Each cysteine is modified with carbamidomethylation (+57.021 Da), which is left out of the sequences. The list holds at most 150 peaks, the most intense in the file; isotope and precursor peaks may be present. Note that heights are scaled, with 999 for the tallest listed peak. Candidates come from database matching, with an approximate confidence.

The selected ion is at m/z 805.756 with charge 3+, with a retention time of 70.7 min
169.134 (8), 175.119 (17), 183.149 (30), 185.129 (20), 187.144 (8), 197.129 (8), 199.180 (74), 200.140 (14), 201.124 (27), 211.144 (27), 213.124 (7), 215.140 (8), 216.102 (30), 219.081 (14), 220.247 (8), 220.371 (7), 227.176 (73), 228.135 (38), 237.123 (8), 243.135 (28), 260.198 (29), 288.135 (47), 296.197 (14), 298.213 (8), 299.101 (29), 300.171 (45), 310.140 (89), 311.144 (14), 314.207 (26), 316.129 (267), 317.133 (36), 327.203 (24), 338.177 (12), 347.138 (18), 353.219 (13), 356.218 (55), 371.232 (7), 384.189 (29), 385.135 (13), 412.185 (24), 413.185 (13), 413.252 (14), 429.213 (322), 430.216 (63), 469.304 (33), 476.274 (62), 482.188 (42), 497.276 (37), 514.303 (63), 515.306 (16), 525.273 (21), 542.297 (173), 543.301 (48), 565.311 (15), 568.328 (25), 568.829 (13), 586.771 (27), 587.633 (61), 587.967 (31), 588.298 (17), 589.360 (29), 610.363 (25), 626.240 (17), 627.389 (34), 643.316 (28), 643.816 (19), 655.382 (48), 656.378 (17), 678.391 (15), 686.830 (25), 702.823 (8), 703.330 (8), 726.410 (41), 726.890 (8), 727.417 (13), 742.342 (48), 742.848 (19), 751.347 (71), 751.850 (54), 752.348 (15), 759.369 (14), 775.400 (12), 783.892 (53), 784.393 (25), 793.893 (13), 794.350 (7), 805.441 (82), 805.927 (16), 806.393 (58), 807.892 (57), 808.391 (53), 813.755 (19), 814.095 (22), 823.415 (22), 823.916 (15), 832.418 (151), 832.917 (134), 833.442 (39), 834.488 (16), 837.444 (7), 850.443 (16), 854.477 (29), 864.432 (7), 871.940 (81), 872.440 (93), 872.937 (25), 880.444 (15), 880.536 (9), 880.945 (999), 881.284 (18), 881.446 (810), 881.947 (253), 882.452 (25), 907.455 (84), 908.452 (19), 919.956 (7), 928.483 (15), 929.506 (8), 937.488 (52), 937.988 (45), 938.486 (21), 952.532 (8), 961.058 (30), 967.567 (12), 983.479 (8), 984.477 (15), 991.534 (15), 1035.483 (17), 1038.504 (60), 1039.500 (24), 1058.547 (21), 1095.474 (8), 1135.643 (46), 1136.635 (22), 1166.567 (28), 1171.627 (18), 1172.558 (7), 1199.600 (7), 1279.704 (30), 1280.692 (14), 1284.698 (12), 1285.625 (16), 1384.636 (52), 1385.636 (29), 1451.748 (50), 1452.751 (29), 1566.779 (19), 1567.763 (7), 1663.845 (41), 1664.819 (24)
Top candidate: WELILPPN[Deamidated]GDGSPAIQHLSEIK - near certain, 99%
PTMs: deamidation on N8
Monoisotopic mass: 2414.2482 Da
Matched intensity: 71%
Bond coverage: 15 of 21
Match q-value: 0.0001
Taxon: Psylliodes chrysocephalus
Order not fixed by the main ion series: W1-E2, G9-D10, G11-S12, P13-A14, S19-E20, I21-K22
Peak assignments: 880.95 y17(2+), 881.45 y17(2+) M+1, 429.21 b3, 316.13 b2, 881.95 y17(2+) M+2, 542.30 b4, 832.42 y16(2+), 832.92 y16(2+) M+1, 872.44 y17-18(2+) M+1, 310.14 int. PPN[Deamidated], 871.94 y17-18(2+), 199.18 int. LI-28, 227.18 int. LI, 514.30 a4, 430.22 b3 M+1, 476.27 y4, 356.22 int. ELI, 783.89 y15(2+), 937.49 y18(2+), 1451.75 y14, 655.38 b5, 543.30 b4 M+1, 288.14 a2, 1135.64 y10, 937.99 y18(2+) M+1, 482.19 int. PPN[Deamidated]GD, 1663.85 y16, 726.41 y6, 317.13 b2 M+1, 627.39 a5, 469.30 int. ELIL, 183.15 int. LP-28, 1279.70 y12, 260.20 y2, 854.48 y7, 1452.75 y14 M+1, 589.36 y5, 243.14 int. EL, 211.14 int. LP, 201.12 int. LS, 872.94 y17-18(2+) M+2, 882.45 y17(2+) M+3, 784.39 y15(2+) M+1, 568.33 y10(2+), 823.42 y16-18(2+), 938.49 y18(2+) M+2, 185.13 int. AI, 1566.78 y15, 515.31 a4 M+1, 823.92 y16-18(2+) M+1, 928.48 y18-18(2+), 311.14 int. PPN[Deamidated] M+1, 727.42 y6 M+1, 385.14 int. PN[Deamidated]GD, 568.83 y10(2+) M+1, 967.57 y8, 215.14 int. EL-28, 371.23 y3-18, 837.44 y7-17

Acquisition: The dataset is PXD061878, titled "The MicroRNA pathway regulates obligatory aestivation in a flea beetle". In terms of species, the sample is from Psylliodes chrysocephalus. Sample conditions: material: whole body, adult females (pool of 4). Proteins were proteolysed with trypsin. Instrument: Q Exactive, HCD.